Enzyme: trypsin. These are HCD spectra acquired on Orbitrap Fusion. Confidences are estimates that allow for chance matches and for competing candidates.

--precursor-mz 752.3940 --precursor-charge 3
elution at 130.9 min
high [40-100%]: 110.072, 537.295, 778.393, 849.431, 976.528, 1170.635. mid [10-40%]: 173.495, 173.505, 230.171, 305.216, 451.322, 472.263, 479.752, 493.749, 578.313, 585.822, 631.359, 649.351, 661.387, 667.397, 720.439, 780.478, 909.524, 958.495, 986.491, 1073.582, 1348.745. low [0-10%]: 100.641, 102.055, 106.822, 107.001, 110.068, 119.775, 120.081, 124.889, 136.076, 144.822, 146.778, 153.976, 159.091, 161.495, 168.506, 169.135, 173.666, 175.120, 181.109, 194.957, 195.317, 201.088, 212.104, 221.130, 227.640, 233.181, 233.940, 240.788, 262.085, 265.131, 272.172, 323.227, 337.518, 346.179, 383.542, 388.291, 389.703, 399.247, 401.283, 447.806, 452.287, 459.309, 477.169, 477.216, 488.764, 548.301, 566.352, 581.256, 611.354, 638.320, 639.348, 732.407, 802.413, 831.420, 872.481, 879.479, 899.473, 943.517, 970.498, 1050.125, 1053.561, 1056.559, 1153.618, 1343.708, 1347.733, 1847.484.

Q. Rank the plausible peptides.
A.
1. (+304.21)-GSEAEAHVPPPFTPYVPR 0.99

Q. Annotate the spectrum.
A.
102.055 → imm(E)
110.072 → imm(H)
120.081 → imm(F)
136.076 → imm(Y)
175.120 → y1
201.088 → int EA
272.172 → y2
305.216 → whole tag
346.179 → int PFT
488.764 → y8++
493.749 → b7++
537.295 → y9++
578.313 → b3
585.822 → y10++
631.359 → y5
649.351 → b4
732.407 → y6
778.393 → b5
831.420 → b6-H2O
849.431 → b6
879.479 → y7
958.495 → a7
976.528 → y8
986.491 → b7
1056.559 → y9-NH3
1073.582 → y9
1153.618 → y10-NH3
1170.635 → y10

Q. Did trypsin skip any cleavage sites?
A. There are none.